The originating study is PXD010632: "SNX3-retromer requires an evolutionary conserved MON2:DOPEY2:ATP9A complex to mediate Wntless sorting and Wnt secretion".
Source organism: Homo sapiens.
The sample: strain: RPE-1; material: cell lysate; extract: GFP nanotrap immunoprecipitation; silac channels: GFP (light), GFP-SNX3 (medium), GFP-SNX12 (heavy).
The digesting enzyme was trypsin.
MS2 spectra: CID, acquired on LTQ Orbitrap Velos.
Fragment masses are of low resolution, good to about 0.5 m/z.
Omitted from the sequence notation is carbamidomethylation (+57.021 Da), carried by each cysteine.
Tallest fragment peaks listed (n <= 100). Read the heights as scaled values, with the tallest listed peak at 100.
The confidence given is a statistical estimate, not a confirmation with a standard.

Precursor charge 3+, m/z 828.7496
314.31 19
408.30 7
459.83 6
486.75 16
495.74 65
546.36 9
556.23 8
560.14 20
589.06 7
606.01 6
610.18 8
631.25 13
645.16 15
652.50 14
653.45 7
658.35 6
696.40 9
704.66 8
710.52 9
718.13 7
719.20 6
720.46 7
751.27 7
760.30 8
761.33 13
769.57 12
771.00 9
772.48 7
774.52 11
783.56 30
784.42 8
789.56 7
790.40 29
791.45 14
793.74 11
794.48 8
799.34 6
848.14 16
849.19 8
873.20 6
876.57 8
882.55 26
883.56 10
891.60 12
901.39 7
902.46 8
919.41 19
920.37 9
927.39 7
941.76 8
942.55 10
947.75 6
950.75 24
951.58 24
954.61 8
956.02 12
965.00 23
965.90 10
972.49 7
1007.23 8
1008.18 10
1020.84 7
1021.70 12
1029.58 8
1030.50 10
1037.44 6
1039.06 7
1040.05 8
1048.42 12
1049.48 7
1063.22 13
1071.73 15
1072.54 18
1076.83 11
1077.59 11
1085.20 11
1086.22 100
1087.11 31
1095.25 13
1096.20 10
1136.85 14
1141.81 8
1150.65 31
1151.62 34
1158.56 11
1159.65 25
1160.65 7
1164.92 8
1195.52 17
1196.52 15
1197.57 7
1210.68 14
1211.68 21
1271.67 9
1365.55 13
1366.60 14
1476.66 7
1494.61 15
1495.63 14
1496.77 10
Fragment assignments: y4+ at 556.23; y6+ +SF at 790.40; y7+ +E at 919.41; y8+ +E at 1048.42; y9+ +F at 1195.52; y11+ +GI at 1365.55; y12+ +E at 1494.61; y17++ at 1039.06; y19++ +QL at 1159.65; b3+ +R(+10.01)QL at 408.30; b5+ +PF at 652.50; b8++ +R(+10.01)GD at 495.74; b13++ at 783.56; b14++ +E at 848.14; b15++ +S at 891.60; b16++ +F at 965.00; b17++ +I at 1021.70; b18++ +E at 1086.22; b19++ +E at 1150.65; y7-H2O+ at 901.39; y12-H2O+ at 1476.66; b8-H2O+ at 972.49; b10-H2O+ at 1158.56; b11-H2O+ at 1271.67; b13-H2O++ at 774.52; b15-H2O++ at 882.55; b16-H2O++ at 956.02; b5+ isotope at 653.45; y6+ isotope at 791.45; y7+ isotope at 920.37; y8+ isotope at 1049.48; y9+ isotope at 1196.52; y12+ isotope at 1495.63
Putative IDs:
1. R(+10.01)QLPFR(+10.01)GDEGIFEESFIEER(+10.01): almost certain
Formula: C91[13C]18H164N18[15N]12O35 | Precursor error: +1.9 ppm | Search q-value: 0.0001 | Protein: Sorting nexin-12 (SNX12, Q9UMY4) | Organism: Homo sapiens